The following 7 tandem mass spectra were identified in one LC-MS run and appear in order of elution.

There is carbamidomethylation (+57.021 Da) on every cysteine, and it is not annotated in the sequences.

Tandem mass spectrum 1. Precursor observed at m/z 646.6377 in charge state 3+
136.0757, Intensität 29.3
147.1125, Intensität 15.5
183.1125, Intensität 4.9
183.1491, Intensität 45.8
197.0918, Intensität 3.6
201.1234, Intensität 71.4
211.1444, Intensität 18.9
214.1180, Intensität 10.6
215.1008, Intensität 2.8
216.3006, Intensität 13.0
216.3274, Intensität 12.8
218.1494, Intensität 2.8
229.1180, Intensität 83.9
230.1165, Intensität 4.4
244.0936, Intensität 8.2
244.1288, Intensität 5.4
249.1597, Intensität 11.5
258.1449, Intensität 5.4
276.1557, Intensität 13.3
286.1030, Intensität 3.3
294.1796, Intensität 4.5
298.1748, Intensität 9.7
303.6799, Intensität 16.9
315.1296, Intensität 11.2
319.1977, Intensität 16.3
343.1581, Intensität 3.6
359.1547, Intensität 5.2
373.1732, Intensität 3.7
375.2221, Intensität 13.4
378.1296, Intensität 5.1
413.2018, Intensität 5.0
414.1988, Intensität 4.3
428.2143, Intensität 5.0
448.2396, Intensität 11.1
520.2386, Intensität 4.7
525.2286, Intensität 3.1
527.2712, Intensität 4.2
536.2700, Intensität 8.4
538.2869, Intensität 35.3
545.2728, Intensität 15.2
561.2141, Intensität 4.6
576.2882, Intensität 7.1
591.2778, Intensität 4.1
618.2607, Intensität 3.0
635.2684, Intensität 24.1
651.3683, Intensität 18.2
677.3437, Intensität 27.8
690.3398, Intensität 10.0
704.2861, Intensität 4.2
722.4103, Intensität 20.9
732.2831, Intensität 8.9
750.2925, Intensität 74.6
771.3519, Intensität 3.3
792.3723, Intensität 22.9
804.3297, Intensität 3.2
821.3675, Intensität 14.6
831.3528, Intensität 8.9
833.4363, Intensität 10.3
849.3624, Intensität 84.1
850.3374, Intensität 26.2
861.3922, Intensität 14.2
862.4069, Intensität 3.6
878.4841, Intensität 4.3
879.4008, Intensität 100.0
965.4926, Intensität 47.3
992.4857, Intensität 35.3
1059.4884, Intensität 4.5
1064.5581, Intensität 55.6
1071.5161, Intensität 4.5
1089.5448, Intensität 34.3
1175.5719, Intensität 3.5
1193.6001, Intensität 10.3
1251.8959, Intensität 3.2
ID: KDEFDDVPLSDTQETAK
Confidence in the match: 0.99
Not ruled out: none found
Molecular formula: C82H128N20O34
Share of listed intensity explained: 56%
Peak assignments: 147.1125: y1 | 183.1491: int. PL-28 | 201.1234: y2-17 | 211.1444: int. PL | 215.1008: int. DV | 218.1494: y2 | 244.1288: b2 | 298.1748: int. PLS | 319.1977: y3 | 359.1547: int. TQE | 373.1732: b3 | 378.1296: int. FDD | 413.2018: int. PLSD | 448.2396: y4 | 520.2386: b4 | 536.2700: y10-18^2 | 545.2728: y10^2 | 635.2684: b5 | 677.3437: y6 | 732.2831: b6-18 | 750.2925: b6 | 792.3723: y7 | 821.3675: a7 | 831.3528: b7-18 | 849.3624: b7 | 861.3922: y8-18 | 879.4008: y8 | 992.4857: y9 | 1059.4884: b9 | 1089.5448: y10
Likely co-fragmented peptide: VEVDQAIYVEK, charge 2, m/z 646.84; its peaks: 229.1180: b2 | 276.1557: y2 | 375.2221: y3 | 538.2869: y4 | 651.3683: y5 | 722.4103: y6 | 965.4926: y8 | 1064.5581: y9 | 1193.6001: y10

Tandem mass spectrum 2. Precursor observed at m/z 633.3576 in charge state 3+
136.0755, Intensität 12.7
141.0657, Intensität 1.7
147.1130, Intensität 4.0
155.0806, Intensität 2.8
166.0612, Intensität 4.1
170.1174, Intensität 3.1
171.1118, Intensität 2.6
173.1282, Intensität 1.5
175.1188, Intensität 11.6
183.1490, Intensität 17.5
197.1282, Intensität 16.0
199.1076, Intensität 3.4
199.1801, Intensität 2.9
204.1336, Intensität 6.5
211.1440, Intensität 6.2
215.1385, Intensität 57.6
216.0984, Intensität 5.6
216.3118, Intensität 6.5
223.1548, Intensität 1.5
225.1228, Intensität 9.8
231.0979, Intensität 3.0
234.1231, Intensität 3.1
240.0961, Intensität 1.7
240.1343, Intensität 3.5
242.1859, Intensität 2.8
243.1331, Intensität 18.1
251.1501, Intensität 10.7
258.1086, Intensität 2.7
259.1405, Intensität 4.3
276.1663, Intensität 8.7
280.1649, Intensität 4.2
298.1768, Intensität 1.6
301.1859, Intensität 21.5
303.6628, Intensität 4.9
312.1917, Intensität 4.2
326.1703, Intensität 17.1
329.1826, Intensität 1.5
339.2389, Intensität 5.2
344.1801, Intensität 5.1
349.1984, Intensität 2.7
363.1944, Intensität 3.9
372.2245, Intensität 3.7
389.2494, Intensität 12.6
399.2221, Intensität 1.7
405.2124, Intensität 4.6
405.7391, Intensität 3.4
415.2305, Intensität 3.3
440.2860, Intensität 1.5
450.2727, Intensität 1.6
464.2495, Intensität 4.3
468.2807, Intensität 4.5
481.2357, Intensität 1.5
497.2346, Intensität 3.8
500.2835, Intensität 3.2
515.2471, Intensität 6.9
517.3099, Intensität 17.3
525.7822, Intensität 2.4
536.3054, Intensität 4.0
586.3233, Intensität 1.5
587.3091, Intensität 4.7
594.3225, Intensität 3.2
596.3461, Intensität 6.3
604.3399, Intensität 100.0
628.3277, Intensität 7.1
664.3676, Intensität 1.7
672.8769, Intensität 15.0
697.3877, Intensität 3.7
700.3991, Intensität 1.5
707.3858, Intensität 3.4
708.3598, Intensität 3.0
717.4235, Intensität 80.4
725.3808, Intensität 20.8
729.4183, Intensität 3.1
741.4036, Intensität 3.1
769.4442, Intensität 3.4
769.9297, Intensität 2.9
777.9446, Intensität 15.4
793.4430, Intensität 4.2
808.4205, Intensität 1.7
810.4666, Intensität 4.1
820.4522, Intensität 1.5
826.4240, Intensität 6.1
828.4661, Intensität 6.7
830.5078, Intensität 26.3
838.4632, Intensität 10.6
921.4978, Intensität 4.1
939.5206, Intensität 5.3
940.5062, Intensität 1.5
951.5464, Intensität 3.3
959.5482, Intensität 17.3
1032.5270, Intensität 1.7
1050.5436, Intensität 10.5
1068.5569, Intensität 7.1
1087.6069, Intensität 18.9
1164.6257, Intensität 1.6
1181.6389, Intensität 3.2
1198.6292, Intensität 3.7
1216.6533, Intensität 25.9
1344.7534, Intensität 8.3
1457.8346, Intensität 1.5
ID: ELTPIKEQEIISQLTR
Confidence in the match: 0.99
Not ruled out: none found
Molecular formula: C83H144N22O28
Share of listed intensity explained: 74%
Peak assignments: 171.1118: int. TP-28 | 175.1188: y1 | 183.1490: int. PI-28 | 199.1076: int. TP | 211.1440: int. PI | 215.1385: a2 | 216.0984: int. SQ | 225.1228: b2-18 | 240.0961: int. EQ-18 | 242.1859: int. IK | 243.1331: b2 | 258.1086: int. EQ | 259.1405: y2-17 | 276.1663: y2 | 312.1917: int. LTP | 326.1703: b3-18 | 329.1826: int. ISQ | 339.2389: int. PIK | 344.1801: b3 | 372.2245: y3-17 | 389.2494: y3 | 440.2860: int. TPIK | 468.2807: int. PIKE | 500.2835: y4-17 | 515.2471: int. KEQE | 517.3099: y4 | 536.3054: b5-18 | 586.3233: y5-18 | 587.3091: y5-17 | 604.3399: y5 | 664.3676: y11-17^2 | 672.8769: y11^2 | 700.3991: y6-17 | 717.4235: y6 | 725.3808: int. PIKEQE | 729.4183: y12^2 | 777.9446: y13^2 | 793.4430: b7-18 | 828.4661: y14^2 | 830.5078: y7 | 921.4978: b8-18 | 939.5206: b8 | 959.5482: y8 | 1050.5436: b9-18 | 1068.5569: b9 | 1087.6069: y9 | 1181.6389: b10 | 1198.6292: y10-18 | 1216.6533: y10 | 1344.7534: y11 | 1457.8346: y12

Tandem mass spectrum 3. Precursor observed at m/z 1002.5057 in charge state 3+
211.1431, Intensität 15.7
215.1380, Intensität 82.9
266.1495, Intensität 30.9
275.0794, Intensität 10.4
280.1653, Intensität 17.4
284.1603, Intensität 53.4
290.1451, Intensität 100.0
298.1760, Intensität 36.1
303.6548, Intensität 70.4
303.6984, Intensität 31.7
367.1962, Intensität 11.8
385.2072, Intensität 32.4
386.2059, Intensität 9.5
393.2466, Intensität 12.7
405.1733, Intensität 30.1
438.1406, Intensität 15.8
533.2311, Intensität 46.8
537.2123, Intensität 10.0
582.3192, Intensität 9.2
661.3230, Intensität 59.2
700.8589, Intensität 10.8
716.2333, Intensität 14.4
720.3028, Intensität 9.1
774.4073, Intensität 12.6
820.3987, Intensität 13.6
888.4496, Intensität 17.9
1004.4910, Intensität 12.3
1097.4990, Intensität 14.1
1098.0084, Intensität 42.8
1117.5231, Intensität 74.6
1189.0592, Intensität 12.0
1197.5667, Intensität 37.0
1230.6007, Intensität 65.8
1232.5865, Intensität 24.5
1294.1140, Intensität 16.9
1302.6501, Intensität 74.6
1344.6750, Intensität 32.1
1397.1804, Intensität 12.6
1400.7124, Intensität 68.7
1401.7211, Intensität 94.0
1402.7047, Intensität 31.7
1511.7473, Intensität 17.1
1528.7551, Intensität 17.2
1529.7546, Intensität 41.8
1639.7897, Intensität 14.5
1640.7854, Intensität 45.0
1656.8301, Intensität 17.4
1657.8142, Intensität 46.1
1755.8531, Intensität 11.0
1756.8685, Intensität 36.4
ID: LTSTPLSLCNYVQQGIIDNNIKQDDR
Confidence in the match: 0.90
Not ruled out: none found
Molecular formula: C127H209N37O45S
Share of listed intensity explained: 59%
Peak assignments: 211.1431: int. PL | 215.1380: b2 | 275.0794: int. CN | 280.1653: int. PLS-18 | 284.1603: b3-18 | 290.1451: y2 | 298.1760: int. PLS | 385.2072: b4-18 | 405.1733: y3 | 438.1406: int. CNY | 533.2311: y4 | 537.2123: int. CNYV | 661.3230: y5 | 700.8589: y12^2 | 774.4073: y6 | 820.3987: y14-17^2 | 888.4496: y7 | 1117.5231: y9 | 1230.6007: y10 | 1232.5865: b11-18 | 1400.7124: y12 | 1401.7211: y12 isotope | 1511.7473: y13-17 | 1528.7551: y13 | 1639.7897: y14-17 | 1656.8301: y14

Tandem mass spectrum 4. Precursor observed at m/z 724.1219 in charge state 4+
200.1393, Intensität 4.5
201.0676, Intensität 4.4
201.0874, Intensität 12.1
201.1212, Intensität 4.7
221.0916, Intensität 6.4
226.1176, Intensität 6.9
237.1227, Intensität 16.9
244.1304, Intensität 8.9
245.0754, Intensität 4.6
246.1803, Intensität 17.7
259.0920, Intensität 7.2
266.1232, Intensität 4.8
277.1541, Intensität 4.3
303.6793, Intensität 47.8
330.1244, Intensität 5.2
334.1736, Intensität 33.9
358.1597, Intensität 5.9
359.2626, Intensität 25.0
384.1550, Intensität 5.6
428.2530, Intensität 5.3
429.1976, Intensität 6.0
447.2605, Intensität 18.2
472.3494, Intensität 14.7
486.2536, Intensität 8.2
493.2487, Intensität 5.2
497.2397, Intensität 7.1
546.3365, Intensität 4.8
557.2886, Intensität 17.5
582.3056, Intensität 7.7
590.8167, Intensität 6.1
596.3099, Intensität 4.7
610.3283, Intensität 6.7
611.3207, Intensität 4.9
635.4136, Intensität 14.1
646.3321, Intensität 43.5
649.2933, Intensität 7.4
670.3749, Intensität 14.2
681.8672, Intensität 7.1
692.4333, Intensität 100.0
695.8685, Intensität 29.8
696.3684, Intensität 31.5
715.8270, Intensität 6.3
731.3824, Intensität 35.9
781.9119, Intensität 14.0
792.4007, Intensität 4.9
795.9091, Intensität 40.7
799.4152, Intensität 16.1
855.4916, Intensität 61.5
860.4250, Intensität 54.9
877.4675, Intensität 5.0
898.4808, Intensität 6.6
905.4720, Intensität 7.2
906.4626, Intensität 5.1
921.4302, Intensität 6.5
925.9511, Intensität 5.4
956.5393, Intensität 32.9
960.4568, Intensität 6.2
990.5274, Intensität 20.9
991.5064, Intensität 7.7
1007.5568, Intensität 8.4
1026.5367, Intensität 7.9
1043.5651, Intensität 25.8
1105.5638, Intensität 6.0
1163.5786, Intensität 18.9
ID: KDEIALEVQHQVAEEMSTYGYIIVK
Confidence in the match: 0.99
Not ruled out: none found
Molecular formula: C129H205N31O42S
Share of listed intensity explained: 76%
Peak assignments: 201.0874: int. AE | 221.0916: int. YG | 226.1176: b2-18 | 244.1304: b2 | 245.0754: int. DE | 246.1803: y2 | 259.0920: int. EE | 266.1232: int. QH | 277.1541: int. YI | 334.1736: int. GYI | 358.1597: int. DEI | 359.2626: y3 | 384.1550: int. YGY | 428.2530: y7^2 | 429.1976: int. DEIA | 447.2605: int. GYII | 472.3494: y4 | 486.2536: b4 | 493.2487: int. VQHQ | 497.2397: int. YGYI | 557.2886: b5 | 582.3056: b10^2 | 635.4136: y5 | 646.3321: b11^2 | 670.3749: b6 | 692.4333: y6 | 695.8685: b12^2 | 696.3684: b12^2 isotope | 731.3824: b13^2 | 795.9091: b14^2 | 799.4152: b7 | 855.4916: y7 | 860.4250: b15^2 | 898.4808: b8 | 925.9511: b16^2 | 956.5393: y8 | 960.4568: b17-18^2 | 1026.5367: b9 | 1043.5651: y9

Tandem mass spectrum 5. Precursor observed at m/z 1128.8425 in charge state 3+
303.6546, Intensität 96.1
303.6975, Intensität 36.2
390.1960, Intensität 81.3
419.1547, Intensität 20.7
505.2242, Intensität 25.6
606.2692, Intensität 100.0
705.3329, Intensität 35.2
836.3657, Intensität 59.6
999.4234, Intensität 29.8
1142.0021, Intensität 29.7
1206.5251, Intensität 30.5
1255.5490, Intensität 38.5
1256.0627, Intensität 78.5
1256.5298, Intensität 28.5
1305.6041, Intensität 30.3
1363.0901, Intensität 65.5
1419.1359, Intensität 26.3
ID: GMETELDVVEGMQFDRGYLSQYMVTDNEK
Confidence in the match: 0.90
Not ruled out: none found
Molecular formula: C144H222N36O52S3
Share of listed intensity explained: 51%
Peak assignments: 390.1960: y3 | 419.1547: b4 | 505.2242: y4 | 606.2692: y5 | 705.3329: y6 | 836.3657: y7 | 999.4234: y8 | 1255.5490: y21^2 | 1419.1359: y24^2

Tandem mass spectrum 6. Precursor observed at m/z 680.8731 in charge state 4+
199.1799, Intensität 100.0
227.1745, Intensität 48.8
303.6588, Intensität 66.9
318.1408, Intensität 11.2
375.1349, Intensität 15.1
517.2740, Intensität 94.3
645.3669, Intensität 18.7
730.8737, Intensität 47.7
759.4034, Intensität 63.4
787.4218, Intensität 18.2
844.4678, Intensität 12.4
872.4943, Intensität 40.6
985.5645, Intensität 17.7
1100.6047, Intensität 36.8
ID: LLFSTVSNTAILTMQDLLNKPASSR
Confidence in the match: 0.90
Not ruled out: none found
Molecular formula: C119H202N32O38S
Share of listed intensity explained: 87%
Peak assignments: 199.1799: a2 | 227.1745: b2 | 375.1349: int. MQD | 517.2740: y5 | 645.3669: y6 | 730.8737: y13^2 | 759.4034: y7 | 787.4218: y14^2 | 844.4678: b8-18 | 872.4943: y8 | 985.5645: y9 | 1100.6047: y10

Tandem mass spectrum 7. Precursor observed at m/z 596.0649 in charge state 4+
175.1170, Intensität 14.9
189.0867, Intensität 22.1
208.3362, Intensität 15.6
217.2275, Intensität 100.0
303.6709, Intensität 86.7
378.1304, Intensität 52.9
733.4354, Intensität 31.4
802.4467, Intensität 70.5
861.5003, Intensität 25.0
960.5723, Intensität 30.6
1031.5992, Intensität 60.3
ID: STFDDLVTDLDKAVQSLMVKR
Confidence in the match: 0.90
Not ruled out: none found
Molecular formula: C103H173N27O35S
Share of listed intensity explained: 60%
Peak assignments: 175.1170: y1 | 189.0867: b2 | 378.1304: int. FDD | 733.4354: y6 | 802.4467: y14^2 | 861.5003: y7 | 960.5723: y8 | 1031.5992: y9

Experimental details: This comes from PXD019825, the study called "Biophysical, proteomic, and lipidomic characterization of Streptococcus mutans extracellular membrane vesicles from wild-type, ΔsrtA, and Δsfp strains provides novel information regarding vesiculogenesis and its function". Sample species: Streptococcus mutans serotype C. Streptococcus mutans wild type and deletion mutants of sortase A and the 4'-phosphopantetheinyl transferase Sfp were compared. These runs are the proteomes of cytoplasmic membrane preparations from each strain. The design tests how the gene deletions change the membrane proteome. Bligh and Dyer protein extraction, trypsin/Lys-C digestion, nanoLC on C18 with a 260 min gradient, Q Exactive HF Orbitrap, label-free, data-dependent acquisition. The sample: material: cytoplasmic membrane; medium: Terleckyj defined medium; genotype: wild type. Proteolytic enzyme: trypsin. Mass spectrometer used: Q Exactive HF.